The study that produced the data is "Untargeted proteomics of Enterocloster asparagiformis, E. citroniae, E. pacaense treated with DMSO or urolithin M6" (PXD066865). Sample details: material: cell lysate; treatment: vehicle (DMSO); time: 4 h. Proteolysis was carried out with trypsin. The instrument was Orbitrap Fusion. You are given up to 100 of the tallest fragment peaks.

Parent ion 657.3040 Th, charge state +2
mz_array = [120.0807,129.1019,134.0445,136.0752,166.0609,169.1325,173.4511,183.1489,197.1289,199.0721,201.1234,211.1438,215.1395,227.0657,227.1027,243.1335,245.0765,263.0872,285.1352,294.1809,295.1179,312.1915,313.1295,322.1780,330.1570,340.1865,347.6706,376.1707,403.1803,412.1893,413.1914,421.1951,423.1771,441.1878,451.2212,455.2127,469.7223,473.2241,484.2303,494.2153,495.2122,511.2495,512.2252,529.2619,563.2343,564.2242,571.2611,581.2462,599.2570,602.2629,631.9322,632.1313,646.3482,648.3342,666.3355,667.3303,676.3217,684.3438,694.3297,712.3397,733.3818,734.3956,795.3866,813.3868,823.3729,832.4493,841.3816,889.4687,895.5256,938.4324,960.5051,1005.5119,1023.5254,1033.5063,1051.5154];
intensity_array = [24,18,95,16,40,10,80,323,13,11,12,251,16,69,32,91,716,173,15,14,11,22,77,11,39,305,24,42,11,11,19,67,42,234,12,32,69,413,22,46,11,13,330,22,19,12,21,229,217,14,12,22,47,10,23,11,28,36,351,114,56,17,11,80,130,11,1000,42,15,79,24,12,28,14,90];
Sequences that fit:
- (fo)-HFQASLEPIED (confidence 85%)
Intensity explained: 89%; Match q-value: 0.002; Protein: Tryptophanase (ABID13_005285, A0A3E2VBV3); Protein's organism: Enterocloster citroniae
Fragment annotation:
841.3816: b7
245.0765: y2-H2O
473.2241: y4
694.3297: b6-H2O
512.2252: b4
183.1489: int PI-CO
340.1865: int LEP
211.1438: int PI
441.1878: b3
581.2462: b5-H2O
599.2570: b5
263.0872: y2
823.3729: b7-H2O
712.3397: b6
134.0445: y1
243.1335: int LE
1051.5154: b9
813.3868: a7
938.4324: b8
313.1295: b2
469.7223: b8²⁺
421.1951: b7²⁺
494.2153: b4-H2O
376.1707: y3
423.1771: b3-H2O
166.0609: b1
684.3438: a6
455.2127: y4-H2O
227.1027: int EP
1023.5254: a9
120.0807: imm(F)
347.6706: b6-H2O²⁺
484.2303: a4
571.2611: a5
413.1914: a3
215.1395: int LE-CO
285.1352: a2
1033.5063: b9-H2O
602.2629: y5
201.1234: int SL
295.1179: b2-H2O
322.1780: int LEP-H2O
412.1893: b7-H2O²⁺